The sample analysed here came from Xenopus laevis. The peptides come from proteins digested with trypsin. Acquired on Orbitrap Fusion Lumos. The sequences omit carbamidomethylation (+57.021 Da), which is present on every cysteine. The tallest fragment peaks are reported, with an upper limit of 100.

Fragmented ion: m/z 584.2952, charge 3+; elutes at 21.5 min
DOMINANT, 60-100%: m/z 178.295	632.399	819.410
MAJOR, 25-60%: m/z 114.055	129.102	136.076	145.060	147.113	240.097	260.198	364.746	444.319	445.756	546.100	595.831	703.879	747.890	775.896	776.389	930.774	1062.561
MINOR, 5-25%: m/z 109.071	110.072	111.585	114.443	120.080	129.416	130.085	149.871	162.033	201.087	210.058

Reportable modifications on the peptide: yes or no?
Yes; acetylation on the N-terminus.

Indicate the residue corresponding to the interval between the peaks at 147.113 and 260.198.
With a residue mass of 113.084, leucine or isoleucine (L/I) matches the gap of 113.085.

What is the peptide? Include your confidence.
[Acetyl]-ASGSDTKSDDLSTAILK
Confidence in the match: 99%
Runners-up: -

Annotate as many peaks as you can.
| m/z | ion |
|---|---|
| 147.113 | y1 |
| 260.198 | y2 |
| 444.319 | y4 |
| 632.399 | y6 |
| 1062.561 | y10 |
| 595.831 | y11++ |
| 703.879 | y13++ |
| 775.896 | y15++ |
| 819.410 | y16++ |
| 114.055 | b1 |
| 201.087 | b2 |
| 129.102 | y1-H2O |
| 130.085 | y1-NH3 |
| 240.097 | b3-H2O |
| 145.060 | SG internal |

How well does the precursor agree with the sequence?
A theoretical m/z of 584.2950 puts the error at +0.3 ppm.

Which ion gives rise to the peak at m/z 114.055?
The peak at m/z 114.055 belongs to b1, i.e. the first residue (A), charge 1+.

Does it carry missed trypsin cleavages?
1 skipped, after K7.